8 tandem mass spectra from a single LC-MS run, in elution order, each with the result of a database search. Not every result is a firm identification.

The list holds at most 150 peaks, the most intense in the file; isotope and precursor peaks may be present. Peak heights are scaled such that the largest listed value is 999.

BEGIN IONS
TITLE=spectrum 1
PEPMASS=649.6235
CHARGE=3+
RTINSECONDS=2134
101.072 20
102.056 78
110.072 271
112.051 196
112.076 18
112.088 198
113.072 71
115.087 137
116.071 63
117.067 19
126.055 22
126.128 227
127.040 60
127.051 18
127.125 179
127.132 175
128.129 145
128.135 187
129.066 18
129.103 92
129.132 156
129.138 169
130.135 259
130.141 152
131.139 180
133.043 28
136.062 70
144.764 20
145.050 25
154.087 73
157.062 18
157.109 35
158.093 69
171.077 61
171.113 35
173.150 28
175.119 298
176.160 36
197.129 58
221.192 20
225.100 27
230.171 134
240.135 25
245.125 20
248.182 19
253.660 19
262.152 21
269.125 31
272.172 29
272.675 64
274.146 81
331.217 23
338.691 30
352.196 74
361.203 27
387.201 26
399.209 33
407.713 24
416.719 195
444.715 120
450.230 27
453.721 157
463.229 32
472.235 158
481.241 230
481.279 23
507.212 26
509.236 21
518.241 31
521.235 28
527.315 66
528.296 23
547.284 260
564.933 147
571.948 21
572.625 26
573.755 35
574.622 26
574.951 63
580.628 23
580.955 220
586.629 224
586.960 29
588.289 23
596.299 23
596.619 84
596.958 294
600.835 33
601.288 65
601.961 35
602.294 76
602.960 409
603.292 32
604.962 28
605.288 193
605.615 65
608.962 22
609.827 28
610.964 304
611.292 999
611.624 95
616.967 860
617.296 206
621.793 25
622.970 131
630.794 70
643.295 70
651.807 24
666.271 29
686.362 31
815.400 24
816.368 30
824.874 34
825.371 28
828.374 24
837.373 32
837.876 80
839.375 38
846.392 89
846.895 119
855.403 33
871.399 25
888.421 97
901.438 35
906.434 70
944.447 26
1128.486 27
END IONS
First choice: (+229.16)-TGRC(+57.02)S(+79.97)DEERPSTSR
Confidence: 0.99
Alternatives: none in contention
Assigned peaks: p-H3PO4+++ = 616.967, y1 = 175.119, y5 = 547.284, reporter ion = 130.135, y8++ = 481.241, reporter ion = 126.128, R-NH3 immonium = 112.088, y7++ = 416.719, reporter ion = 128.135, reporter ion = 131.139, reporter ion = 127.125, reporter ion = 127.132, reporter ion = 129.138, y8-H2O++ = 472.235, reporter ion = 129.132, reporter ion = 130.141, reporter ion = 128.129, tag ion = 230.171, b6-H3PO4++ = 444.715, b6-H3PO4 = 888.421, y5++ = 274.146, E immonium = 102.056, y6++ = 352.196, y1-NH3 = 158.093, b3-NH3 = 527.315, b3++ = 272.675, b8-H3PO4++ = 573.755, y1-H2O = 157.109, b4-H2O = 686.362, C(cam) immonium = 133.043, y4 = 450.230, b5-H3PO4++ = 387.201, y8-NH3 = 944.447, y7-H2O++ = 407.713, y7-NH3 = 815.400, b9-H3PO4++ = 651.807, b1 = 331.217, b7-H3PO4++ = 509.236, y2 = 262.152, y2-NH3 = 245.125

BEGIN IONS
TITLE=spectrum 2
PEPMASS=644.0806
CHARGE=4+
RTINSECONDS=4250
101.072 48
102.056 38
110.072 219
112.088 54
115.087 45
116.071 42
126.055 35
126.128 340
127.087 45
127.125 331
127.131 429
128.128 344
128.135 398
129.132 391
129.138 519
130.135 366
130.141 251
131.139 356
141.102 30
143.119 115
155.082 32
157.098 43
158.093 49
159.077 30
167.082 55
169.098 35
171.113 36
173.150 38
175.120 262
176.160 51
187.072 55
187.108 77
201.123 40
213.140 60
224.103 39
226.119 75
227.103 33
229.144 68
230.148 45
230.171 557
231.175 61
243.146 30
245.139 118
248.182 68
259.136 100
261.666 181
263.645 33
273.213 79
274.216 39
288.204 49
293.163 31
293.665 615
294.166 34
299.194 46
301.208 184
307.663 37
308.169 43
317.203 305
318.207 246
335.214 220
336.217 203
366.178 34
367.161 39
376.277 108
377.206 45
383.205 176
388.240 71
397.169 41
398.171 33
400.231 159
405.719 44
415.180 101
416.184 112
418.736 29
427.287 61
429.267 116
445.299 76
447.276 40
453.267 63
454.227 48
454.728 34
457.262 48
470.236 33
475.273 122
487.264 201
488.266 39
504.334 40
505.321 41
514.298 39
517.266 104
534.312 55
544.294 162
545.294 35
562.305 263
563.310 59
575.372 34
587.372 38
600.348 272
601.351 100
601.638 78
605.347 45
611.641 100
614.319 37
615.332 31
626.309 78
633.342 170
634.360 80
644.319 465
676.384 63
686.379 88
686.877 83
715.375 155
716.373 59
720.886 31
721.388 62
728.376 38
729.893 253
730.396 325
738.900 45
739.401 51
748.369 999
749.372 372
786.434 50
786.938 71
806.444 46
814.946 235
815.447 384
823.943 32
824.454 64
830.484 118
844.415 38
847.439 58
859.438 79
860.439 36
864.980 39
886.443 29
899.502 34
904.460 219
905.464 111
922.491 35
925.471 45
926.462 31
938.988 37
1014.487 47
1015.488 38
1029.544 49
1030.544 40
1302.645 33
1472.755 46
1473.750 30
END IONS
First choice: (+229.16)-ASSSADVGISK(+229.16)S(+79.97)TEDLSPQR
Confidence: 0.55
Alternatives: (+229.16)-ASSSADVGISK(+229.16)ST(+79.97)EDLSPQR [0.40]
Assigned peaks (first sequence): b6 = 748.369, tag ion = 230.171, reporter ion = 129.138, reporter ion = 127.131, reporter ion = 128.135, reporter ion = 129.132, y13-H3PO4++ isotope = 815.447, b6 isotope = 749.372, reporter ion = 130.135, reporter ion = 131.139, reporter ion = 128.128, reporter ion = 126.128, reporter ion = 127.125, y11-H3PO4++ isotope = 730.396, y5 = 600.348, b4 = 562.305, y1 = 175.120, y11-H3PO4++ = 729.893, reporter ion = 130.141, y13-H3PO4++ = 814.946, b8 = 904.460, y4 = 487.264, b1 = 301.208, y3-NH3 = 383.205, b5 = 633.342, b4-H2O = 544.294, y3 = 400.231, y6 = 715.375, b3 = 475.273, b8 isotope = 905.464, y5 isotope = 601.351, y10-H3PO4++ = 686.379, y10-H3PO4++ isotope = 686.877, a1 = 273.213, internal-K(+229.16)S(+79.97)T = 626.309, y12-H3PO4++ isotope = 786.938, b2 = 388.240, tag ion isotope = 231.175, y6 isotope = 716.373, b4 isotope = 563.310, b7 = 847.439, a4 = 534.312, R-NH3 immonium = 112.088, y12-H3PO4++ = 786.434, y1-NH3 = 158.093, Q immonium = 101.072, b3-H2O = 457.262, y9-H3PO4 = 1014.487, a5 = 605.347, a3 = 447.276, y4 isotope = 488.266, E immonium = 102.056, y7 = 844.415, y9-H3PO4 isotope = 1015.488, b4-H2O isotope = 545.294, y4-NH3 = 470.236, b5-H2O = 615.332, b8-H2O = 886.443

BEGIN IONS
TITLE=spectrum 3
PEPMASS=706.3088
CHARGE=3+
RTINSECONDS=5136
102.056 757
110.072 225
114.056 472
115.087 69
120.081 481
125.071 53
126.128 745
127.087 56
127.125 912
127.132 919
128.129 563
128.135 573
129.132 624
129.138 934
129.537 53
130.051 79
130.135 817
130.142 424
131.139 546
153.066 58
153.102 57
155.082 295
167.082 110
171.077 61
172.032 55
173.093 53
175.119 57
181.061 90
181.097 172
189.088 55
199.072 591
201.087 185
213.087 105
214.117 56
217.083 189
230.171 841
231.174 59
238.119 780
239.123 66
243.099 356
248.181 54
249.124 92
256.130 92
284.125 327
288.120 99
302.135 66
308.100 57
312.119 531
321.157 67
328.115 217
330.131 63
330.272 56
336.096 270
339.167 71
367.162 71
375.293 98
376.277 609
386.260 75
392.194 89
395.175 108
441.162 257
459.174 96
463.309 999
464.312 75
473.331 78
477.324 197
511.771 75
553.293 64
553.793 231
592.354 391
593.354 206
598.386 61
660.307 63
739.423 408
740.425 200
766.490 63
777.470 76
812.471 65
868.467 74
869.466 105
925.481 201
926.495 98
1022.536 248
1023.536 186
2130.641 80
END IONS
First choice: (+42.01)-AESEAETPGT(+79.97)PGEFESK(+229.16)
Confidence: 0.75
Alternatives: (+42.01)-AESEAET(+79.97)PGTPGEFESK(+229.16) [0.20]
Assigned peaks (first sequence): y2 = 463.309, reporter ion = 129.138, reporter ion = 127.132, reporter ion = 127.125, tag ion = 230.171, reporter ion = 130.135, internal-TPG-H2O = 238.119, E immonium = 102.056, reporter ion = 126.128, reporter ion = 129.132, y1 = 376.277, internal-ES-H2O = 199.072, reporter ion = 128.135, reporter ion = 128.129, reporter ion = 131.139, b3-H2O = 312.119, F immonium = 120.081, b1 = 114.056, reporter ion = 130.142, y4 = 739.423, y3 = 592.354, b2 = 243.099, internal-PGE = 284.125, internal-PG = 155.082, internal-PGT(+79.97) = 336.096, b4-H2O = 441.162, y7 = 1022.536, y3 isotope = 593.354, y6 = 925.481, y4 isotope = 740.425, internal-ES = 217.083, y7 isotope = 1023.536, internal-EA = 201.087, internal-SEA = 288.120, b4 = 459.174, internal-TPG = 256.130, y2 isotope = 464.312, y7++ = 511.771, y5 = 868.467, internal-TPG-H2O isotope = 239.123, a3 = 302.135, y8-H3PO4++ = 553.293, b3 = 330.131, tag ion isotope = 231.174, internal-PG-CO = 127.087, internal-ES-CO = 189.088, internal-EA-CO = 173.093

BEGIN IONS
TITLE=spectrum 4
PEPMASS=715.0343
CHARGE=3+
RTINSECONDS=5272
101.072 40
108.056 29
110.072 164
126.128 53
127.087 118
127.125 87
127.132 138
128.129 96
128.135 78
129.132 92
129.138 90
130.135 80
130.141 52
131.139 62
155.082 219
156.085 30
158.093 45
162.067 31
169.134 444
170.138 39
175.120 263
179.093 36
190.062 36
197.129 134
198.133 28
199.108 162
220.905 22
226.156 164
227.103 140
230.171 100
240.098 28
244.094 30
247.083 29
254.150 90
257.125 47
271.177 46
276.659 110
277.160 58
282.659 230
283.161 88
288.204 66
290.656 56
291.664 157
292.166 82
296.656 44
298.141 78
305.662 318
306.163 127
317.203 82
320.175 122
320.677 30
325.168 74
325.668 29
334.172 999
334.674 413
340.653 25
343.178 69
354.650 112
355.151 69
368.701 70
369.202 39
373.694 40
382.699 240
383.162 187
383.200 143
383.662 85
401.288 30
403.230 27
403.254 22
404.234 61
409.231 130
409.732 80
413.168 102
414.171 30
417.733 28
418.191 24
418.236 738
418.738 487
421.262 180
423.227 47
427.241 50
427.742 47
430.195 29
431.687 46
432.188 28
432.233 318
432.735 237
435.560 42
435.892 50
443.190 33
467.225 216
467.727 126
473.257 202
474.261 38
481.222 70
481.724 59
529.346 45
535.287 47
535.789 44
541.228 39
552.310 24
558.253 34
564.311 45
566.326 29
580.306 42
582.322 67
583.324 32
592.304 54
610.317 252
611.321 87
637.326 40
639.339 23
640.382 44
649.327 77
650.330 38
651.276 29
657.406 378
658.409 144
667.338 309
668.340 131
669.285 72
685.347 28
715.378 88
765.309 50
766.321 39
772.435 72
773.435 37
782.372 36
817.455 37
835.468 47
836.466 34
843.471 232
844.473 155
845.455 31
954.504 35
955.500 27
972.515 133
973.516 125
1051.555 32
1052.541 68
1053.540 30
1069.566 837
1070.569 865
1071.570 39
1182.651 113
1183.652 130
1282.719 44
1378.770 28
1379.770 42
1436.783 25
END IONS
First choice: (+229.16)-SSS(+79.97)HGPVLPEADQQILR
Confidence: 0.95
Alternatives: none in contention
Assigned peaks: b5-H3PO4++ = 334.172, y9 isotope = 1070.569, y9 = 1069.566, internal-PV-CO = 169.134, b5-H3PO4++ isotope = 334.674, y5 = 657.406, b4-H3PO4++ = 305.662, b7-H3PO4++ = 432.233, b5-H3PO4 = 667.338, y1 = 175.120, b4-H3PO4 = 610.317, b6-H3PO4++ = 382.699, b7-H3PO4++ isotope = 432.735, y7 = 843.471, internal-GP = 155.082, b3-H3PO4 = 473.257, b5++ = 383.162, H immonium = 110.072, internal-PE-CO = 199.108, y7 isotope = 844.473, y5 isotope = 658.409, b6-H3PO4++ isotope = 383.200, internal-PE = 227.103, reporter ion = 127.132, internal-PV = 197.129, y8 = 972.515, b5-H3PO4 isotope = 668.340, y10 isotope = 1183.652, b4-H3PO4++ isotope = 306.163, y8 isotope = 973.516, internal-GP-CO = 127.087, y10 = 1182.651, b4++ = 354.650, internal-PEAD = 413.168, tag ion = 230.171, reporter ion = 128.129, reporter ion = 129.132, internal-GPV = 254.150, reporter ion = 129.138, b4-H3PO4 isotope = 611.321, reporter ion = 127.125, b5++ isotope = 383.662, b1 = 317.203, reporter ion = 130.135, reporter ion = 128.135, internal-PEA = 298.141, internal-PEADQQ = 669.285, y6 = 772.435, b7++ = 481.222, b4++ isotope = 355.151, y9-NH3 = 1052.541, y2 = 288.204, reporter ion = 131.139, b2 = 404.234, b7++ isotope = 481.724, reporter ion = 126.128, reporter ion = 130.141, b5 = 765.309, y9++ = 535.287, internal-QQ = 257.125, y2-NH3 = 271.177, b6++ = 431.687, y1-NH3 = 158.093, y4 = 529.346, y9++ isotope = 535.789, y5-NH3 = 640.382, y12 isotope = 1379.770, Q immonium = 101.072, internal-PEADQ = 541.228, internal-PV-CO isotope = 170.138, y9 2nd isotope = 1071.570, b3-H3PO4 isotope = 474.261, y6 isotope = 773.435, y8-H2O = 954.504, internal-ADQQ = 443.190, y9-H2O = 1051.555, y9-NH3 isotope = 1053.540, internal-GP isotope = 156.085, internal-DQ = 244.094, internal-PEAD isotope = 414.171, y3 = 401.288, b6++ isotope = 432.188, internal-PV isotope = 198.133, y12 = 1378.770, y8-H2O isotope = 955.500

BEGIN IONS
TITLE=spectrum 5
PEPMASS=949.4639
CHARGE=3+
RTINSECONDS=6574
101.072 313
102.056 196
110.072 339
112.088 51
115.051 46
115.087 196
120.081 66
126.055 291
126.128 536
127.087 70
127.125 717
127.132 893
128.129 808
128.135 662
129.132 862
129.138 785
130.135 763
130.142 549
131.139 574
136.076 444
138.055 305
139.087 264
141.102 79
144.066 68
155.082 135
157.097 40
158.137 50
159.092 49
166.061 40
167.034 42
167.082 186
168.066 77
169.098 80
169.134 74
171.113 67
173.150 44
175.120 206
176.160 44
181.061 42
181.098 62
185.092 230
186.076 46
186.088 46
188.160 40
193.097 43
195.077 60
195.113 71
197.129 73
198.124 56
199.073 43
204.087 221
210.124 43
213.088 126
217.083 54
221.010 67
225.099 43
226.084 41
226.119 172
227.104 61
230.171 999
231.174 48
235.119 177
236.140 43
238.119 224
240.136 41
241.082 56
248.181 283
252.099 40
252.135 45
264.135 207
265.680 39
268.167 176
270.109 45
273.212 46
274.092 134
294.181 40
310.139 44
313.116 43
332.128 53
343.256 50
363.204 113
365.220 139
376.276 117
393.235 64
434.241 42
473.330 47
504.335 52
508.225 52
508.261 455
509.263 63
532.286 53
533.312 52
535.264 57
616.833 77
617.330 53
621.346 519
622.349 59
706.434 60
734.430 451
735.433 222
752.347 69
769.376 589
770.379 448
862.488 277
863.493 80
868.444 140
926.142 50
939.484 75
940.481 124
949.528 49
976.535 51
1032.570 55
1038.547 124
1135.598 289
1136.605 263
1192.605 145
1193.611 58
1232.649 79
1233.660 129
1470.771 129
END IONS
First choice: (+229.16)-YDLIQNSESPAS(+79.97)PPVAVPHSWSR
Confidence: 0.65
Alternatives: (+229.16)-YDLIQNSES(+79.97)PASPPVAVPHSWSR [0.35]
Assigned peaks (first sequence): tag ion = 230.171, reporter ion = 127.132, reporter ion = 129.132, reporter ion = 128.129, reporter ion = 129.138, reporter ion = 130.135, reporter ion = 127.125, reporter ion = 128.135, y6 = 769.376, reporter ion = 131.139, reporter ion = 130.142, reporter ion = 126.128, b3 = 621.346, b2 = 508.261, b4 = 734.430, y6 isotope = 770.379, Y immonium = 136.076, H immonium = 110.072, Q immonium = 101.072, y10 = 1135.598, b5 = 862.488, y10 isotope = 1136.605, b4 isotope = 735.433, y1 = 175.120, E immonium = 102.056, internal-PVA = 268.167, b8 = 1192.605, y7 = 868.444, internal-PPVA = 365.220, y9 = 1038.547, b5 isotope = 863.493, y11 = 1232.649, y11++ = 616.833, y8 = 939.484, y6-NH3 = 752.347, b1 = 393.235, b2 isotope = 509.263, a4 = 706.434, b3 isotope = 622.349, b8 isotope = 1193.611, y4 = 535.264, y11++ isotope = 617.330, R-NH3 immonium = 112.088, b6 = 976.535, W immonium = 159.092, tag ion isotope = 231.174, internal-PPV = 294.181

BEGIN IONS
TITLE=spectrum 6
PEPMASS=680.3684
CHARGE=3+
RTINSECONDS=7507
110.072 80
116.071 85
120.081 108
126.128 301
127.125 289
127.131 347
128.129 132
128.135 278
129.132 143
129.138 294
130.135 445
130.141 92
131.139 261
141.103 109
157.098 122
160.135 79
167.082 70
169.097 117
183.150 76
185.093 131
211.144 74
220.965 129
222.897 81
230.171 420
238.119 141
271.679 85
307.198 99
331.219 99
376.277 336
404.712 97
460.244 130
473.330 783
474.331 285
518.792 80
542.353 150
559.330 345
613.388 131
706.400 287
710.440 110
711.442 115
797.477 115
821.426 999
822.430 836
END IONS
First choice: (+229.16)-TLDFDPLLSPAS(+79.97)PK(+229.16)
Confidence: 0.99
Alternatives: none in contention
Assigned peaks: b5 = 821.426, b5 isotope = 822.430, y2 = 473.330, reporter ion = 130.135, tag ion = 230.171, reporter ion = 127.131, b3 = 559.330, y1 = 376.277, reporter ion = 126.128, reporter ion = 129.138, reporter ion = 127.125, b4 = 706.400, y2 isotope = 474.331, reporter ion = 128.135, reporter ion = 131.139, y3-H3PO4 = 542.353, reporter ion = 129.132, reporter ion = 128.129, internal-SP = 185.093, y4-H3PO4 = 613.388, internal-SP-CO = 157.098, internal-PA = 169.097, y6-H3PO4 = 797.477, y5-H3PO4 = 710.440, internal-PA-CO = 141.103, F immonium = 120.081, b1 = 331.219, y4-H3PO4++ = 307.198, y5++ = 404.712, reporter ion = 130.141, y3-H3PO4++ = 271.679, internal-PL-CO = 183.150, internal-PL = 211.144, internal-SP-H2O = 167.082

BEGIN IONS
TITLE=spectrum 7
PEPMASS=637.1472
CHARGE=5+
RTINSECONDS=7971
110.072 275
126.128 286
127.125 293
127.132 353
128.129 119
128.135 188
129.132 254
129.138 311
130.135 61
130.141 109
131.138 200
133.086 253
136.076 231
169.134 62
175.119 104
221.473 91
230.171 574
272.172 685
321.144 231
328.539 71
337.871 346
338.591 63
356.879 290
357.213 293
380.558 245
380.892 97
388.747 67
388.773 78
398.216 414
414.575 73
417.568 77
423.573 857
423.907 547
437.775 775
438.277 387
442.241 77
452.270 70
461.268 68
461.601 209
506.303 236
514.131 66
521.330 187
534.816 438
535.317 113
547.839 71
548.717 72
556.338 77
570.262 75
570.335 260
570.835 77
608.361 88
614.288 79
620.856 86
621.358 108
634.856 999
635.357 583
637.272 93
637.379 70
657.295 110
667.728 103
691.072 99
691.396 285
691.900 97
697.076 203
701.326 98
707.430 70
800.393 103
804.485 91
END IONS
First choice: (+229.16)-AK(+229.16)TDHGAEIVYK(+229.16)SPVVSGDTS(+79.97)PR
Confidence: 0.90
Alternatives: (+229.16)-AK(+229.16)TDHGAEIVYK(+229.16)SPVVSGDT(+79.97)SPR [0.10]
Assigned peaks (first sequence): b8++ = 634.856, b8+++ = 423.573, b4++ = 437.775, y2 = 272.172, b8++ isotope = 635.357, tag ion = 230.171, b8+++ isotope = 423.907, b6++ = 534.816, b4++ isotope = 438.277, reporter ion = 127.132, b5+++ = 337.871, reporter ion = 129.138, reporter ion = 127.125, b6+++ isotope = 357.213, b6+++ = 356.879, reporter ion = 126.128, b9++ = 691.396, H immonium = 110.072, b7++ = 570.335, reporter ion = 129.132, b7+++ = 380.558, b5++ = 506.303, Y immonium = 136.076, reporter ion = 131.138, reporter ion = 128.135, internal-YK(+229.16) = 521.330, reporter ion = 128.129, b6++ isotope = 535.317, reporter ion = 130.141, y1 = 175.119, y8-H3PO4 = 800.393, b12+++ = 667.728, y7-H3PO4 = 701.326, b9++ isotope = 691.900, b7+++ isotope = 380.892, internal-YK(+229.16)S = 608.361, y6-H3PO4 = 614.288, y4-H3PO4 = 442.241, b7++ isotope = 570.835, internal-VYK(+229.16)S = 707.430, b9+++ = 461.268, reporter ion = 130.135

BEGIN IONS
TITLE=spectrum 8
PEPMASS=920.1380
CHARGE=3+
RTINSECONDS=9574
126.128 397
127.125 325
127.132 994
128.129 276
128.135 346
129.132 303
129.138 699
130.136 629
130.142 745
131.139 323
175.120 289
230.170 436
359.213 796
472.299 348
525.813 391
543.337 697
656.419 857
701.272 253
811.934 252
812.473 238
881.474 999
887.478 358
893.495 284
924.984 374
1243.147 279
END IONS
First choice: (+229.16)-ELALSS(+79.97)PEDLTQDFEELK(+229.16)R
Confidence: 0.80
Alternatives: (+229.16)-ELALS(+79.97)SPEDLTQDFEELK(+229.16)R [0.10]
Assigned peaks (first sequence): reporter ion = 127.132, b4 = 656.419, b1 = 359.213, reporter ion = 130.142, reporter ion = 129.138, b3 = 543.337, reporter ion = 130.136, tag ion = 230.170, reporter ion = 126.128, y6++ = 525.813, y13++ = 924.984, p-H3PO4+++ = 887.478, b2 = 472.299, reporter ion = 128.135, reporter ion = 127.125, reporter ion = 131.139, reporter ion = 129.132, y1 = 175.120, reporter ion = 128.129, y11++ = 811.934, b6-H3PO4 = 812.473

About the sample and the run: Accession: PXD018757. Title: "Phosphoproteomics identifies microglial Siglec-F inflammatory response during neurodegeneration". Material from Mus musculus was analysed. Enzyme: trypsin. Fragmentation method: HCD.